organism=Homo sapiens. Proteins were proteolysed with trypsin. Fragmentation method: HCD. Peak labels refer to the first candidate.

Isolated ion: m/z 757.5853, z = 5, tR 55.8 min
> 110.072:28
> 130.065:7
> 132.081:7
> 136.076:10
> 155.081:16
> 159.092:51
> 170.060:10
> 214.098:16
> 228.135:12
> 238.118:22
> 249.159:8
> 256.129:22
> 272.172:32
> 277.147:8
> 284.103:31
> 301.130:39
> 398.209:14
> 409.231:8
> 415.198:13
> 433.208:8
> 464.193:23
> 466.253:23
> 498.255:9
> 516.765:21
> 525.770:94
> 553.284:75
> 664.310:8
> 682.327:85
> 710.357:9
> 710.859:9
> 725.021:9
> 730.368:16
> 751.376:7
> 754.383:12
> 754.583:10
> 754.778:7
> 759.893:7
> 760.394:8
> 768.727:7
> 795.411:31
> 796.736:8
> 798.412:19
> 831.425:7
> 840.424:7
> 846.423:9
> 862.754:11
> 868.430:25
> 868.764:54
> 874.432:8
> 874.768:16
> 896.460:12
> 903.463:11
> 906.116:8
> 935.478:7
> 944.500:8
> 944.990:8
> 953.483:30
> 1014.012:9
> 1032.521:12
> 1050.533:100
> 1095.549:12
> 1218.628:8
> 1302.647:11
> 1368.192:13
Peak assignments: 110.072 -> immonium H; 136.076 -> immonium Y; 155.081 -> int(PG); 159.092 -> immonium W; 238.118 -> int(PGT-H2O); 256.129 -> int(PGT); 272.172 -> y2; 277.147 -> y5^2; 284.103 -> b2-NH3; 301.130 -> b2; 398.209 -> y7^2; 409.231 -> y3; 433.208 -> int(PTFS); 464.193 -> b3; 466.253 -> y4; 498.255 -> int(PGTLE); 516.765 -> y10-H2O^2; 525.770 -> y10^2; 553.284 -> y5; 664.310 -> y6-H2O; 682.327 -> y6; 710.357 -> b11^2; 710.859 -> b11^2+i; 730.368 -> b18^3; 751.376 -> b12-NH3^2; 759.893 -> b12^2; 760.394 -> b12^2+i; 795.411 -> y7; 798.412 -> y15^2; 874.432 -> b22^3; 874.768 -> b22^3+i; 896.460 -> y8; 935.478 -> y9-H2O; 953.483 -> y9; 1032.521 -> y10-H2O; 1050.533 -> y10
Candidate: WNYIYDKLSVHVTALTHM(ox)PTFSIPGTLESGHPR
Assignment confidence: highly likely, 90%
Theoretical neutral mass: 3782.8879 Da | Intensity explained: 74% | Cleavages seen: 15 of 32 | From protein: Sialic acid-binding Ig-like lectin 12 (SIGLEC12, Q96PQ1) | Position in protein: 257-289 | Organism: Homo sapiens